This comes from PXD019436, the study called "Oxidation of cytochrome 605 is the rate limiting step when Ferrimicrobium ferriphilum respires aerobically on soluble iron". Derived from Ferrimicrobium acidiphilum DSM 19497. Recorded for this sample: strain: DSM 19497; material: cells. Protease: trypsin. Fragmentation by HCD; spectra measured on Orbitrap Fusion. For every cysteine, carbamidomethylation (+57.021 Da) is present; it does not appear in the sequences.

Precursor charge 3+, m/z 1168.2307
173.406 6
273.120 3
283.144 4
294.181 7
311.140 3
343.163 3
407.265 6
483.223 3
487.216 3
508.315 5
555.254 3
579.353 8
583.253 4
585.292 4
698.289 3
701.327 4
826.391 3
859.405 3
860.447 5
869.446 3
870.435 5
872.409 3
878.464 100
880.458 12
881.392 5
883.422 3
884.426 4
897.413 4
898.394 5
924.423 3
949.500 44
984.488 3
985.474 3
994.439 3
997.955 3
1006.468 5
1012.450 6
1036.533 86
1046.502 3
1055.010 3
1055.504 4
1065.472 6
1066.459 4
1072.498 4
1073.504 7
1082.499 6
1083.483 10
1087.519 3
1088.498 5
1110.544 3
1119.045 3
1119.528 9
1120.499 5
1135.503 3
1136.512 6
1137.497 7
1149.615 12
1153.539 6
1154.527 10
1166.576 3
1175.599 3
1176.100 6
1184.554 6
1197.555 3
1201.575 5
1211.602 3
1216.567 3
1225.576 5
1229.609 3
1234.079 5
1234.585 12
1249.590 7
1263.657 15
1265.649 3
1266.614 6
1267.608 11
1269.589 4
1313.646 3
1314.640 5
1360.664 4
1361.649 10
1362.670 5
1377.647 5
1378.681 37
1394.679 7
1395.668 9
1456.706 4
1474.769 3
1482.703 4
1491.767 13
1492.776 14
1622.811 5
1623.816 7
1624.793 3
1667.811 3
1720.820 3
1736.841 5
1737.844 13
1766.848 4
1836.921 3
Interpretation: YFSNANSLNAALQSGQVN[+0.9840]MIDNLSAPSDATLFK (prob. 0.90)
Modifications: deamidation on N18; Error: -0.6 ppm; Backbone bonds with an ion: 21 of 32; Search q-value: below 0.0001; Protein match: Heme-binding protein A (hbpA, A0A0D8FTQ9); Stretches of unproven order: Y1-F2, S3-A5, N6-L8, N9-A10, S14-Q16, P26-D28, F32-K33
Peak assignments: int(SNA) = 273.120; a2 = 283.144; y2 = 294.181; b2 = 311.140; int(QVN[+0.9840]) = 343.163; y3 = 407.265; y4 = 508.315; a5 = 555.254; y5 = 579.353; b5 = 583.253; int(PSDATL) = 585.292; y8-H2O = 860.447; y8 = 878.464; b8 = 897.413; y9 = 949.500; b9-NH3 = 994.439; y10 = 1036.533; y20-NH3^2+ = 1046.502; y20^2+ = 1055.010; y20^2+ isotope = 1055.504; b10-NH3 = 1065.472; b10 = 1082.499; y21-NH3^2+ = 1110.544; y21^2+ = 1119.045; b11-H2O = 1135.503; b11-NH3 = 1136.512; y11 = 1149.615; b11 = 1153.539; y22-H2O^2+ = 1166.576; y22^2+ = 1175.599; y22^2+ isotope = 1176.100; b12-NH3 = 1249.590; y12 = 1263.657; b12 = 1266.614; y13-H2O = 1360.664; y13-NH3 = 1361.649; b13-NH3 = 1377.647; y13 = 1378.681; b13 = 1394.679; y14 = 1491.767; y14 isotope = 1492.776; y15 = 1622.811; y15 isotope = 1623.816; y16-NH3 = 1720.820; y16 = 1737.844; y17 = 1836.921